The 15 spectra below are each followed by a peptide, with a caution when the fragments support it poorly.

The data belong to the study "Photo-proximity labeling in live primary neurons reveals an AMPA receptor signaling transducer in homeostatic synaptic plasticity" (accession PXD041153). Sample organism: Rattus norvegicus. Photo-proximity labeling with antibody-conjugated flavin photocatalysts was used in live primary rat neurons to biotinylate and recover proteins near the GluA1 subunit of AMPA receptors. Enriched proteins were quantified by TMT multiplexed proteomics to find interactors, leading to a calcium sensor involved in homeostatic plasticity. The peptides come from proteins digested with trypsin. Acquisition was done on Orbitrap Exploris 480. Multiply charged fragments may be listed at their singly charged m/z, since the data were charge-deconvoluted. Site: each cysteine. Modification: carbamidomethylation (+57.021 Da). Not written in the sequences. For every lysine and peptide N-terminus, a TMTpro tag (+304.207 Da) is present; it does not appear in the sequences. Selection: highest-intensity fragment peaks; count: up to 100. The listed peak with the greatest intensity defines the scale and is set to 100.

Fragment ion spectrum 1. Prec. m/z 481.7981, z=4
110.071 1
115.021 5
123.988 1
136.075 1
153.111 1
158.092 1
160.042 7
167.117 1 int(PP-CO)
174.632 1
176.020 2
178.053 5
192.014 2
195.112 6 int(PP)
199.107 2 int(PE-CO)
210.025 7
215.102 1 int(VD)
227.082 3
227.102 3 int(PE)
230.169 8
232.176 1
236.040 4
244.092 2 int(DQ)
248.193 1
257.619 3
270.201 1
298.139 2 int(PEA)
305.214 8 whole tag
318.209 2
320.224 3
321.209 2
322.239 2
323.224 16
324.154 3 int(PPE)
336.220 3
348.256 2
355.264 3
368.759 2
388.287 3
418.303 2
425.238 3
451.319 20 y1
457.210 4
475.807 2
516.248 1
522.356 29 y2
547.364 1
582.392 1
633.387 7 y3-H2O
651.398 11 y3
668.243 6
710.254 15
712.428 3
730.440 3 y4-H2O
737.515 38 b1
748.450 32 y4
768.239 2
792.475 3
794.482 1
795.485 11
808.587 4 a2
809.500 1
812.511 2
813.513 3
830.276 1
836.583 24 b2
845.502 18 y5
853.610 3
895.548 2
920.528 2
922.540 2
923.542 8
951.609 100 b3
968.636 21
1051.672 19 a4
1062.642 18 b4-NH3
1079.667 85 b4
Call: KVDQPPEAK, probability 99%
PTMs: only the fixed ones

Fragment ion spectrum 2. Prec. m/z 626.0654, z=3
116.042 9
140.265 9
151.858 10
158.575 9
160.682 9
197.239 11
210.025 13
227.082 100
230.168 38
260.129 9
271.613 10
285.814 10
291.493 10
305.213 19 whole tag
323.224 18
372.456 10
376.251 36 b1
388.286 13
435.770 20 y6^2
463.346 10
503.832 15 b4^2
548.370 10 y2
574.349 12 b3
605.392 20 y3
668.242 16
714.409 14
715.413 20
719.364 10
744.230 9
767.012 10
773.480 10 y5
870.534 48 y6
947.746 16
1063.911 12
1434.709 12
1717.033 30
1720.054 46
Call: APTKPPAGPK, probability 99%
PTMs: only the fixed ones

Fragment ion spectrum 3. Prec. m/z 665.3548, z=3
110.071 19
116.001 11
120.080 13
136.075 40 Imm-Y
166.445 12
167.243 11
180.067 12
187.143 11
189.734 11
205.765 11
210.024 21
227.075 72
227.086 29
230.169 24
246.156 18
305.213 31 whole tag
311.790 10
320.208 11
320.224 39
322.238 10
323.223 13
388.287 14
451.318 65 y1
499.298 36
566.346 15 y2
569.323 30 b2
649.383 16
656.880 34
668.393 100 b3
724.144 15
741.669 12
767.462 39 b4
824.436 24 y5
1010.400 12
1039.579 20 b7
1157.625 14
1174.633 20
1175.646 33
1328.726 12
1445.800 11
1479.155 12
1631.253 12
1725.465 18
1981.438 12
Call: TYVVTGNMGSNDK, probability 99%
PTMs: only the fixed ones

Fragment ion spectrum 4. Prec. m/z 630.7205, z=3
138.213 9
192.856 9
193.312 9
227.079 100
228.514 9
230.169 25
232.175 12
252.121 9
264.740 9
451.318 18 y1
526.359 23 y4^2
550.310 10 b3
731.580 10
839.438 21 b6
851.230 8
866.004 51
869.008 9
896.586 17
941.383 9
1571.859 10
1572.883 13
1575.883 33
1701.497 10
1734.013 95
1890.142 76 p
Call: SASSTTPAKK, probability 90%
PTMs: only the fixed ones

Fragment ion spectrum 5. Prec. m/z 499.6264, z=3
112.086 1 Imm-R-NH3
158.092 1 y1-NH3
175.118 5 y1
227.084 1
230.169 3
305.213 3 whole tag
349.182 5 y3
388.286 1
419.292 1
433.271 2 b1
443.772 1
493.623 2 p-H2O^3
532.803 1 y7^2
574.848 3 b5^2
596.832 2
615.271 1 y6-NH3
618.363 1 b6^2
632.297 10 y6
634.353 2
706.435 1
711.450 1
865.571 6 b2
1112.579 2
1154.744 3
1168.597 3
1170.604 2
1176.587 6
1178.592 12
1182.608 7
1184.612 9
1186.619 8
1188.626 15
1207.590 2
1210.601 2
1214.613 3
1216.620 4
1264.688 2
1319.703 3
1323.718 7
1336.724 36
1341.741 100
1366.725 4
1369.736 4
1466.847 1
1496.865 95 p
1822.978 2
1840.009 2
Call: QKPGESSR, probability 90%
PTMs: only the fixed ones

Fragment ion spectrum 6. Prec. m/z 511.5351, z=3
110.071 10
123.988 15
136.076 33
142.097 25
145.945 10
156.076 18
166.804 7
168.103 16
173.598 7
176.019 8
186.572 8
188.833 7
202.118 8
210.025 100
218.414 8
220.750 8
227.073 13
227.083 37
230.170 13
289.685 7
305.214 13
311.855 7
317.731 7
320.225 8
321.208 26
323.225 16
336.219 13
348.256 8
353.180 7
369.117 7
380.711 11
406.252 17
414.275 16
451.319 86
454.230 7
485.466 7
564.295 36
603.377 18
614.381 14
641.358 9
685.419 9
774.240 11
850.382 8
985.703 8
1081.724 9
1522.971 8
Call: unassigned

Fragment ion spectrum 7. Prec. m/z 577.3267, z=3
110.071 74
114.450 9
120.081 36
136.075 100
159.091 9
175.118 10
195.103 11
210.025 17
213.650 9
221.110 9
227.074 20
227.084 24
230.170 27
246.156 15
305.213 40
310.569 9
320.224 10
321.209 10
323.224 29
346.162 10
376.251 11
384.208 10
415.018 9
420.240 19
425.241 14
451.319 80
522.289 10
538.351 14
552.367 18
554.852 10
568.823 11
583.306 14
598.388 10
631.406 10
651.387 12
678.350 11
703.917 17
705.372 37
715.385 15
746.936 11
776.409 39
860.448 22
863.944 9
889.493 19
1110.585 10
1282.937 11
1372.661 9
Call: no reliable match

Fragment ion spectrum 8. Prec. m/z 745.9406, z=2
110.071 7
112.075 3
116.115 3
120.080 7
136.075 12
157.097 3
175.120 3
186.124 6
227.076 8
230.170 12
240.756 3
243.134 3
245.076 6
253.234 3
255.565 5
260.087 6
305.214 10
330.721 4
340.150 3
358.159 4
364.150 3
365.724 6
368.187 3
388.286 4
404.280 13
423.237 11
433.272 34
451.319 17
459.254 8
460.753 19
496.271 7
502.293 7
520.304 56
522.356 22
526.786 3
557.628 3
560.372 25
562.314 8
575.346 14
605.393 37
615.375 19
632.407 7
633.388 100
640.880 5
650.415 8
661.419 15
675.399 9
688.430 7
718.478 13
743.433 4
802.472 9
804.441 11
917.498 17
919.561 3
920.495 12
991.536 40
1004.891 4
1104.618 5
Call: unassigned

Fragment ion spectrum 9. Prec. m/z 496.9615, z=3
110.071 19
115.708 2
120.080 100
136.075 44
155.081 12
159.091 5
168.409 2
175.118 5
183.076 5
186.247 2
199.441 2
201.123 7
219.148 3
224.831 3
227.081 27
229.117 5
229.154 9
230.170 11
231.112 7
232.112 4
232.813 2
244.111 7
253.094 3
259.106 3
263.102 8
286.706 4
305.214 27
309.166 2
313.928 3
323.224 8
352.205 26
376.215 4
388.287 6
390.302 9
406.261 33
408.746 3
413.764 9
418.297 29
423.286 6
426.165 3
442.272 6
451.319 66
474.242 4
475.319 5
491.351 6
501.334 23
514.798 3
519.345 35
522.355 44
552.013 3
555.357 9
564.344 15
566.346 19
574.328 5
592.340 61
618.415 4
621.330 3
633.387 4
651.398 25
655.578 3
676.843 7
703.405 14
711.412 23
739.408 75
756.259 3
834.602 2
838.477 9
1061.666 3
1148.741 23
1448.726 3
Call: unidentified

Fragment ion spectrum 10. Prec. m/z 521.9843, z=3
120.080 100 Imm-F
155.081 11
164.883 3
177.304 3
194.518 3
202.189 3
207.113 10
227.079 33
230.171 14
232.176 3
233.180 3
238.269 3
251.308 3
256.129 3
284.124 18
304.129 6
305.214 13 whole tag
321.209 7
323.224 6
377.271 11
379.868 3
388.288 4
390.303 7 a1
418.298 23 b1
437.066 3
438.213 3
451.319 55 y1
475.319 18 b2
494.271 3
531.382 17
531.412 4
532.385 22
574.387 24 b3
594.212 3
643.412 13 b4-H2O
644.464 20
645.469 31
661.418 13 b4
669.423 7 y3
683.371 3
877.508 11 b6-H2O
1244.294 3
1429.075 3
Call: LGVSFSFAK, probability 85% / another sequence or form, probability 15%
PTMs: only the fixed ones

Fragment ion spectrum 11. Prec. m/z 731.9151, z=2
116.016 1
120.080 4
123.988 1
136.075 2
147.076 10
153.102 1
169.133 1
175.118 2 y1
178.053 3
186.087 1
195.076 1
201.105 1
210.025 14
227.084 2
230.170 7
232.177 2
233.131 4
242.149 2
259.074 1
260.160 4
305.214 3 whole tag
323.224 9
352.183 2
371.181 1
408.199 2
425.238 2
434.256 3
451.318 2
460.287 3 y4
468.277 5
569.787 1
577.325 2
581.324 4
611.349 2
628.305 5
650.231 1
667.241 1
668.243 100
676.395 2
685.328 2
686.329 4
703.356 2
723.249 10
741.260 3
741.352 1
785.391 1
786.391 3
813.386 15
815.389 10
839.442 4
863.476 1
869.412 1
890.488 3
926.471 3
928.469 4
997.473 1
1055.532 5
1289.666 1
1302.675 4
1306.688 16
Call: NEINIDTLAR, probability 30% / another sequence or form, probability 70%

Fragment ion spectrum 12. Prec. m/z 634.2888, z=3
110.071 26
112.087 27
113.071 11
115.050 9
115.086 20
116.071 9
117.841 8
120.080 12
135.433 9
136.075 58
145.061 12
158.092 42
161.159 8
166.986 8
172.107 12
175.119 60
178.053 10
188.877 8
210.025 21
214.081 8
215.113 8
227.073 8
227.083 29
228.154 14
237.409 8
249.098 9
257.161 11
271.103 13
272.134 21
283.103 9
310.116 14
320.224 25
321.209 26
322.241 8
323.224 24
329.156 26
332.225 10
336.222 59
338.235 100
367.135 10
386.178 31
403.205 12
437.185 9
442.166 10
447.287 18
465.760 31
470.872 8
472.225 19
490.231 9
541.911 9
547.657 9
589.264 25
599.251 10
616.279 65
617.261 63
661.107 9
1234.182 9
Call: none found

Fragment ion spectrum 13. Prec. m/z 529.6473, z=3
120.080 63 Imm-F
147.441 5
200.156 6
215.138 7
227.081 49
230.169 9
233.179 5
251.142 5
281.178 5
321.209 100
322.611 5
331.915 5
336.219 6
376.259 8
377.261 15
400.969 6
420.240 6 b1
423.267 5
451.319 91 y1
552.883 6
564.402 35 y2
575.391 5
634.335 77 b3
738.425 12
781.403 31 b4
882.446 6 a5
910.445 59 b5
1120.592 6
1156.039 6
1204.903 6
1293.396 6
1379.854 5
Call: DVDFELIK, probability 95%
PTMs: only the fixed ones

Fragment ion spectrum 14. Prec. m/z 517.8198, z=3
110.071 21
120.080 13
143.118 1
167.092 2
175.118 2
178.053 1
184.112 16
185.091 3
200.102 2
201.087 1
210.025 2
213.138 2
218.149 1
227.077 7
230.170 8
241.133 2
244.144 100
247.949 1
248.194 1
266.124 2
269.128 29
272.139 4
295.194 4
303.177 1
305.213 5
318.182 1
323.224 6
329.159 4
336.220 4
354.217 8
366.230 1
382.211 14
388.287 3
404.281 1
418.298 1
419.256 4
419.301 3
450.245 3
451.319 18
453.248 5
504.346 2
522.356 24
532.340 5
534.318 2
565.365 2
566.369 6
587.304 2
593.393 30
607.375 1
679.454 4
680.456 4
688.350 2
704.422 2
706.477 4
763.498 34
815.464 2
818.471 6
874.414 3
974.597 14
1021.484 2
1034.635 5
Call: not identified

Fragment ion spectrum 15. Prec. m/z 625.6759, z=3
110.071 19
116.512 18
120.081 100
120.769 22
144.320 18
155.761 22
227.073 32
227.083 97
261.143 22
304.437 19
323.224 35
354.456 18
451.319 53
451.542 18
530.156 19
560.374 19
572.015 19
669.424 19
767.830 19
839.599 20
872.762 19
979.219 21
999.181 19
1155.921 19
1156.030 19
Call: no peptide assigned